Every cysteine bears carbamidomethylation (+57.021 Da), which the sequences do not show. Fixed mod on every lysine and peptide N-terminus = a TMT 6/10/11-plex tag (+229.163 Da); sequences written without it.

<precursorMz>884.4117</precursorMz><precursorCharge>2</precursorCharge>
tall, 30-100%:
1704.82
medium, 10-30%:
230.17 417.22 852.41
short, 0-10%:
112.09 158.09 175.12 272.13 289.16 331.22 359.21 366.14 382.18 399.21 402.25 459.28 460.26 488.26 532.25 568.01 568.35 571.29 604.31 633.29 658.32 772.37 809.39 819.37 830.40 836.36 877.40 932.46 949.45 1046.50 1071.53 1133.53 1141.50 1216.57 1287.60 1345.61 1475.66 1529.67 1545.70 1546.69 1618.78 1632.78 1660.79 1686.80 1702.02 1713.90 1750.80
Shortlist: {"EEM[+15.9949]SNIWTDQNR": 0.99}
PTMs: oxidation on M3
Molecular formula: C70[13C]4H115N20[15N]O27S
Calculated mass: 1766.8097 Da
Neutral mass: 1766.809 Da
Annotated peaks: 112.09 -> imm. R-NH3 | 158.09 -> y1-NH3+ | 175.12 -> y1+ | 230.17 -> cleaved tag | 272.13 -> y2-NH3+ | 289.16 -> y2+ | 331.22 -> a1+ | 359.21 -> b1+ | 399.21 -> y3-H2O+ | 417.22 -> y3+ | 460.26 -> a2+ | 488.26 -> b2+ | 532.25 -> y4+ | 571.29 -> b3-CH4SO+ | 633.29 -> y5+ | 658.32 -> b4-CH4SO+ | 772.37 -> b5-CH4SO+ | 819.37 -> y6+ | 836.36 -> b5+ | 852.41 -> precursor-CH4SO++ | 932.46 -> y7+ | 949.45 -> b6+ | 1046.50 -> y8+ | 1071.53 -> b7-CH4SO+ | 1133.53 -> y9+ | 1216.57 -> y10-CH4SO+ | 1287.60 -> b9-CH4SO+ | 1345.61 -> y11-CH4SO+

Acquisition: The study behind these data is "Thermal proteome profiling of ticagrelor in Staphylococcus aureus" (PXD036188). In terms of species, the sample is from Staphylococcus aureus. Sample details: tmt mix: ticagrelor doses and temperatures (2D thermal proteome profiling). Proteins were subjected to digestion with trypsin. The mass spectrometer used for acquisition was Q Exactive.